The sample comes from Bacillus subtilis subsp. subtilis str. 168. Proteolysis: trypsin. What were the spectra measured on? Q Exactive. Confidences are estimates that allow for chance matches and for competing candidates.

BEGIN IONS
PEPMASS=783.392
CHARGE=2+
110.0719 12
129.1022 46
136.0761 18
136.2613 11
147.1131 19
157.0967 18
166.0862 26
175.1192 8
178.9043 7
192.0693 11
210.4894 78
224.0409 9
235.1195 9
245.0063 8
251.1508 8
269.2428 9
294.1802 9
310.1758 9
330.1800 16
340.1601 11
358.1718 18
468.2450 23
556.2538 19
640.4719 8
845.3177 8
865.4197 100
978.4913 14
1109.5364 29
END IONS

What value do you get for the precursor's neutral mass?
A neutral mass of 1564.769 Da follows from (m/z − 1.00728) × 2.

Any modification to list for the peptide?
No, none.

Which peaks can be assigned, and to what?
- 110.0719: imm(H)
- 129.1022: a2
- 136.0761: imm(Y)
- 147.1131: y1
- 157.0967: b2
- 235.1195: int(PH)
- 310.1758: y2
- 340.1601: b5-H2O
- 358.1718: b5
- 468.2450: y4
- 556.2538: int(PHYSA)
- 865.4197: y7
- 1109.5364: y9

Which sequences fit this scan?
VGSGGVMLPHYSAYK (confidence 99%)

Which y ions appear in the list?
y1, y2, y4, y7 and y9.